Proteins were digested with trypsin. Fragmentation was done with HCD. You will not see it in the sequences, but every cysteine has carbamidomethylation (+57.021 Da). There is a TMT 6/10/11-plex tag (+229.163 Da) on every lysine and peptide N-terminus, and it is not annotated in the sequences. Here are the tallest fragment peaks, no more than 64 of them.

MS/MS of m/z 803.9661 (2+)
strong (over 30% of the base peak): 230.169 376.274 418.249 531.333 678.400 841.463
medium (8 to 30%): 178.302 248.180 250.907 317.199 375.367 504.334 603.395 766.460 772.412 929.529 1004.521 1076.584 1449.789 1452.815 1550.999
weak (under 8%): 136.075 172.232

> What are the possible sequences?
STIFYYVQK
Assignment confidence: 0.99

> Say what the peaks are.
m/z 376.274: y1
m/z 504.334: y2
m/z 603.395: y3
m/z 766.460: y4
m/z 929.529: y5
m/z 1076.584: y6
m/z 317.199: b1
m/z 418.249: b2
m/z 531.333: b3
m/z 678.400: b4
m/z 841.463: b5
m/z 1004.521: b6
m/z 136.075: imm. Y
m/z 230.169: cleaved tag

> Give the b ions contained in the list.
b1, b2, b3, b4, b5 and b6.

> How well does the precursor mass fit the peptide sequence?
Theory gives m/z 803.9659; the error is then +0.3 ppm.

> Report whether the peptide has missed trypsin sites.
No site was missed.